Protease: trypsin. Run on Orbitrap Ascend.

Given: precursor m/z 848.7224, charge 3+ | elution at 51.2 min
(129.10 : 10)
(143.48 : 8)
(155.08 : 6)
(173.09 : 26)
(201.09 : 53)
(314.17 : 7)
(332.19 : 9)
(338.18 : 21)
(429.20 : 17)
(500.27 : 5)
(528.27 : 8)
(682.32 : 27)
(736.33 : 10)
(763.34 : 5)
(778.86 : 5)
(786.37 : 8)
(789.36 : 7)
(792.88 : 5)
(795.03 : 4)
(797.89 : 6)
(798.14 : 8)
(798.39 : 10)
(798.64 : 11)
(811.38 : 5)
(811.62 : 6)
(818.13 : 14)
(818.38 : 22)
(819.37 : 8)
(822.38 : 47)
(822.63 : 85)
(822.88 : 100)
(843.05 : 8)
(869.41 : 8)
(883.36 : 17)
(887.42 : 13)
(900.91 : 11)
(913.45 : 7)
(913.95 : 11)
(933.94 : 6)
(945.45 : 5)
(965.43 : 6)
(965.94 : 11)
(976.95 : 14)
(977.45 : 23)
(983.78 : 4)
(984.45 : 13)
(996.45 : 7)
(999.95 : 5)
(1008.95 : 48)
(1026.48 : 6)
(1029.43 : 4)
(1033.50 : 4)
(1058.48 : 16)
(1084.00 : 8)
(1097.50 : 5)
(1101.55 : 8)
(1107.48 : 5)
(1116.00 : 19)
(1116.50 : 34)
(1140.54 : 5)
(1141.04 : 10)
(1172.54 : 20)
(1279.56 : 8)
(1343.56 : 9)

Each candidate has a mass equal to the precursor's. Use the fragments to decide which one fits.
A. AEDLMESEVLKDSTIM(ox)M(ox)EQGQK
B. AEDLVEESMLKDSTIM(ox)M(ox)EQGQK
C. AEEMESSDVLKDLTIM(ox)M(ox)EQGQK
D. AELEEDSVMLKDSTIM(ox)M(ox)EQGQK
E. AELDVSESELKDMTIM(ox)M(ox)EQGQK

Option E, AELDVSESELKDMTIM(ox)M(ox)EQGQK.

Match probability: 99%
Peak identities:
  332.19 y3 +GQK
  736.33 y6 +M(ox)EQ
  883.36 y7 +M(ox)
  996.45 y8 +I
  1097.50 y9 +T
  1343.56 y11 +DM
  792.88 y13²⁺ +LK
  900.91 y15²⁺ +SE
  965.43 y16²⁺ +E
  1008.95 y17²⁺ +S
  1058.48 y18²⁺ +V
  1116.00 y19²⁺ +D
  1172.54 y20²⁺ +L
  201.09 b2 +AE
  314.17 b3 +L
  429.20 b4 +D
  528.27 b5 +V
  129.10 y1-H2O
  819.37 y7-CH4SO
  1033.50 y9-CH4SO
  1279.56 y11-CH4SO
  976.95 y17-CH4SO²⁺
  999.95 y17-H2O²⁺
  1026.48 y18-CH4SO²⁺
  1084.00 y19-CH4SO²⁺
  1107.48 y19-NH3²⁺
  1140.54 y20-CH4SO²⁺
  822.88 b15-NH3²⁺
  173.09 a2
  500.27 a5
  843.05 precursor-NH3³⁺
  965.94 y16²⁺ isotope
  977.45 y17-CH4SO²⁺ isotope
  1116.50 y19²⁺ isotope
  1141.04 y20-CH4SO²⁺ isotope